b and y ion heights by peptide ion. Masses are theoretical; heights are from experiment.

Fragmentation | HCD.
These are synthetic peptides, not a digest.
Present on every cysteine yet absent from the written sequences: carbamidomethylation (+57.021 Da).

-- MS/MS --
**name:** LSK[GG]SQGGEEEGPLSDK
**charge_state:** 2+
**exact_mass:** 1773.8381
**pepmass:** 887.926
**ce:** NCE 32
m/z | Intensität (%) | Zuordnung
---: | ---: | ---:
1117.501 | 100 | y11
1332.591 | 91 | y13
616.330 | 72 | y6
349.172 | 47 | y3
559.309 | 34 | y5
443.261 | 31 | b3
745.373 | 28 | y7
1060.479 | 28 | y10
1245.559 | 28 | y12
874.415 | 22 | y8
831.384 | 18 | y15++
262.140 | 17 | y2
787.868 | 17 | y14++
1003.458 | 12 | y9
147.113 | 10 | y1
530.293 | 10 | b4
658.352 | 8 | b5
462.256 | 4 | y4
1159.523 | 4 | b10
715.373 | 3 | b6
901.437 | 3 | b8
1426.681 | 3 | b13
201.123 | 2 | b2
772.395 | 2 | b7

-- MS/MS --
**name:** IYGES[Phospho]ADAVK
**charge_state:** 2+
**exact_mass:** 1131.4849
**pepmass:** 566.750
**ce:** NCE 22
m/z | Intensität (%) | Zuordnung
---: | ---: | ---:
856.345 | 100 | y8
277.155 | 38 | b2
510.208 | 36 | y9++
1019.408 | 26 | y9
670.281 | 7 | y6
147.113 | 6 | y1
428.676 | 4 | y8++
317.218 | 3 | y3
334.176 | 3 | b3
432.245 | 3 | y4
463.219 | 3 | b4
799.323 | 3 | y7
503.282 | 2 | y5
246.181 | 1 | y2
816.281 | 1 | b7

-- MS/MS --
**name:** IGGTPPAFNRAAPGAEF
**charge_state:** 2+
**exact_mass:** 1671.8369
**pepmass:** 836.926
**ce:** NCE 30
m/z | Intensität (%) | Zuordnung
---: | ---: | ---:
672.838 | 100 | y13++
520.240 | 26 | y5
1344.670 | 20 | y13
1153.611 | 15 | b12
1247.617 | 15 | y12
329.182 | 5 | b4
624.312 | 5 | y12++
228.134 | 4 | b3
1079.527 | 4 | y10
1150.564 | 4 | y11
171.113 | 3 | b2
932.458 | 3 | y9
1082.574 | 3 | b11
166.086 | 2 | y1
591.277 | 2 | y6
754.386 | 1 | b16++

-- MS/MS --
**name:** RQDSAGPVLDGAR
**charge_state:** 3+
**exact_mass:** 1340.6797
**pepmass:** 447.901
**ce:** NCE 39
m/z | Intensität (%) | Zuordnung
---: | ---: | ---:
615.284 | 100 | b6
303.178 | 84 | y3
175.119 | 60 | y1
531.289 | 42 | y5
400.194 | 31 | b3
418.204 | 28 | y4
487.226 | 23 | b4
630.357 | 17 | y6
558.263 | 13 | b5
784.431 | 9 | y8
285.167 | 6 | b2
727.410 | 5 | y7
811.406 | 4 | b8
246.156 | 3 | y2
712.337 | 3 | b7
279.635 | 2 | b5++
244.117 | 1 | b4++

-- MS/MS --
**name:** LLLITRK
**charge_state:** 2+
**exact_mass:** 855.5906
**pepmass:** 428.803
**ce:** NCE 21
m/z | Intensität (%) | Zuordnung
---: | ---: | ---:
630.430 | 100 | y5
227.175 | 60 | b2
315.719 | 41 | y5++
517.346 | 37 | y4
372.261 | 24 | y6++
404.262 | 17 | y3
340.259 | 14 | b3
743.514 | 7 | y6
147.113 | 3 | y1
710.492 | 3 | b6
453.344 | 2 | b4
303.214 | 1 | y2
355.750 | 1 | b6++

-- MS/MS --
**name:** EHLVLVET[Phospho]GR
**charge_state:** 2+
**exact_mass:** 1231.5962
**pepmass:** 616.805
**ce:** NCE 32
m/z | Intensität (%) | Zuordnung
---: | ---: | ---:
267.109 | 100 | b2
380.193 | 82 | b3
853.418 | 24 | y7
232.140 | 23 | y2
479.261 | 23 | b4
754.349 | 22 | y6
966.502 | 19 | y8
175.119 | 14 | y1
641.265 | 10 | y5
592.345 | 9 | b5
542.197 | 3 | y4
552.284 | 3 | y9++
691.414 | 3 | b6

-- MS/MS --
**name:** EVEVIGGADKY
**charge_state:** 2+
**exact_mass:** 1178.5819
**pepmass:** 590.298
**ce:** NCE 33
m/z | Intensität (%) | Zuordnung
---: | ---: | ---:
610.283 | 100 | y6
723.367 | 75 | y7
358.161 | 44 | b3
229.118 | 43 | b2
951.478 | 41 | y9
310.176 | 32 | y2
822.436 | 26 | y8
182.081 | 21 | y1
553.262 | 15 | y5
457.229 | 13 | b4
425.203 | 12 | y3
496.240 | 7 | y4
684.356 | 7 | b7
570.313 | 6 | b5
755.393 | 4 | b8
870.420 | 4 | b9
476.243 | 3 | y9++
362.187 | 2 | y7++
411.721 | 2 | y8++
627.335 | 2 | b6

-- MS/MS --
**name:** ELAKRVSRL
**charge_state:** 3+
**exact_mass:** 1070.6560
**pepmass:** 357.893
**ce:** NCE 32
m/z | Intensität (%) | Zuordnung
---: | ---: | ---:
415.272 | 100 | y7++
379.753 | 22 | y6++
471.814 | 15 | y8++
315.706 | 8 | y5++
474.303 | 8 | y4
375.235 | 6 | y3
470.788 | 4 | b8++
132.102 | 1 | y1

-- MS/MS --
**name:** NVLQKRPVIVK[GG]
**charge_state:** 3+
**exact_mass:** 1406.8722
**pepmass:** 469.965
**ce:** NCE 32
m/z | Intensität (%) | Zuordnung
---: | ---: | ---:
647.422 | 100 | y10++
214.119 | 68 | b2
574.369 | 56 | b10++
524.835 | 25 | b9++
261.156 | 23 | y1
327.203 | 16 | b3
468.293 | 13 | b8++
1048.663 | 12 | b9
360.224 | 10 | y2
597.888 | 10 | y9++
739.457 | 7 | b6
1147.731 | 6 | b10
370.232 | 5 | b6++
473.308 | 4 | y3
953.625 | 4 | y7
669.429 | 3 | y5
455.261 | 2 | b4
477.316 | 2 | y7++